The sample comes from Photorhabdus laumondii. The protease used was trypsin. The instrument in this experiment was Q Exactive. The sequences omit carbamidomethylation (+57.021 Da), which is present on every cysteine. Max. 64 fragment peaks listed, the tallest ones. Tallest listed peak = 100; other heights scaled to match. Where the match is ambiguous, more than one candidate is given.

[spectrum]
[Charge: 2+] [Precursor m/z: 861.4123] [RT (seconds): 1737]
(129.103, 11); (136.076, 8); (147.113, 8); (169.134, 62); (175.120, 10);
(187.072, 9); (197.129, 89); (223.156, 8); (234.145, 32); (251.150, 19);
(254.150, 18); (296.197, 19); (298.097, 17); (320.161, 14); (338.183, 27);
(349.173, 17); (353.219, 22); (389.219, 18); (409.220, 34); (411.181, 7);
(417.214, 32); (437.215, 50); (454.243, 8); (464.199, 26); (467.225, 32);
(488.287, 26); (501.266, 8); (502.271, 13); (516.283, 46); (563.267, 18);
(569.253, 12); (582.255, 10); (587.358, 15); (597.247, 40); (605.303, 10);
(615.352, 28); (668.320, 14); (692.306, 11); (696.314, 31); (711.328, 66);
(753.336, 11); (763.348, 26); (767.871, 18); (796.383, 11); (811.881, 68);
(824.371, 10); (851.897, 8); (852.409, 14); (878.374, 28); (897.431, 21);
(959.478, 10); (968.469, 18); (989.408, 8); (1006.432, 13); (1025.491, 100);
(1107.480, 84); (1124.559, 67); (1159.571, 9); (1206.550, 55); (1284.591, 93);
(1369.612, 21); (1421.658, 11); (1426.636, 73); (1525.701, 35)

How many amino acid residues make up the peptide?
Number of residues: 16.

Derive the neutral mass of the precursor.
1720.810 Da, where the mass equals 2 times (m/z − 1.00728).

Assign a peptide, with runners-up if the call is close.
VPVGYVTQDAEVDDSK - high, 99%

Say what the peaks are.
y1-H2O+ 129.103
immonium Y 136.076
y1+ 147.113
a2+ 169.134
int. DA 187.072
b2+ 197.129
y2+ 234.145
int. PVG 254.150
b3+ 296.197
int. VGY 320.161
y3+ 349.173
b4+ 353.219
int. PVGY 417.214
y4+ 464.199
a5+ 488.287
b5+ 516.283
y5+ 563.267
a6+ 587.358
b6+ 615.352
y6+ 692.306
y7+ 763.348
y15++ 811.881
parent-H2O++ 852.409
y8+ 878.374
b9+ 959.478
y9-NH3+ 989.408
y9+ 1006.432
y10+ 1107.480
b11+ 1159.571
y11+ 1206.550
y12+ 1369.612
y13+ 1426.636
y14+ 1525.701